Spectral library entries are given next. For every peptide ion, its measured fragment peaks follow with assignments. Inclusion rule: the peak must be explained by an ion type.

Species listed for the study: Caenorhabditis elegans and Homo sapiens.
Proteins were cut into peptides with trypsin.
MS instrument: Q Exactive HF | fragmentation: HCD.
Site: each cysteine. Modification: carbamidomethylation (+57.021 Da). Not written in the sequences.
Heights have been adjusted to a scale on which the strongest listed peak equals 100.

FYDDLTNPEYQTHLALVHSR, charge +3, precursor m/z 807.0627
175.119 22 y1
199.108 13 internal-PE-CO
201.123 13 internal-DL-CO
212.103 9 internal-NP
216.098 10 internal-TN
227.103 22 internal-PE
229.118 11 internal-DL
262.151 11 y2
283.144 100 a2
311.139 20 b2
344.145 61 internal-DDL
390.165 12 internal-PEY
394.125 25 internal-YDD
399.210 30 y3
426.163 12 b3
498.279 21 y4
541.192 15 b4
611.365 18 y5
662.862 21 y11²⁺
682.400 40 y6
766.904 11 y13-H2O²⁺
767.392 8 y13-NH3²⁺
775.908 89 y13²⁺
795.492 25 y7
832.932 14 y14²⁺
883.453 17 y15²⁺
932.549 31 y8
1033.593 35 y9
1161.658 21 y10
1324.707 22 y11
1550.807 32 y13
Conf.: confident